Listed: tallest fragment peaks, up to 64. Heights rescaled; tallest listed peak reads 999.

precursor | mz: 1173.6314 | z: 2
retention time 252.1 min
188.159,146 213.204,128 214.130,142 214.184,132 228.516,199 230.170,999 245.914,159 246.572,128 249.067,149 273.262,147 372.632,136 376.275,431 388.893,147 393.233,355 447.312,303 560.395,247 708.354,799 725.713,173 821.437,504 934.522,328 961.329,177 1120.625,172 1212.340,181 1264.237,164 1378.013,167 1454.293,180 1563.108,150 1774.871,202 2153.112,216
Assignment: (+229.16)-YWELIYEDSMNLIAK(+229.16), very high
Calculated mass: 2345.2383 Da; Bonds covered: 8 of 14; Protein: Citrate synthase (CS, A0A5F9DU85); Residues: 194-208
Peak assignments: intact tag at 230.170; b3 at 708.354; b4 at 821.437; y1 at 376.275; b1 at 393.233; b5 at 934.522; y2 at 447.312; y3 at 560.395; y8 at 1120.625

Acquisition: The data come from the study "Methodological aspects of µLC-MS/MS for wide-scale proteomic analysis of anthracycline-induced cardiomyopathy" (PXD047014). The sample is from Oryctolagus cuniculus. Experimental condition: strain: New Zealand White; material: left ventricular myocardium; tmt channels: daunorubicin-treated and saline control, 3 animals each. Proteins were cut into peptides with trypsin. Instrument: Q Exactive; fragmentation: HCD.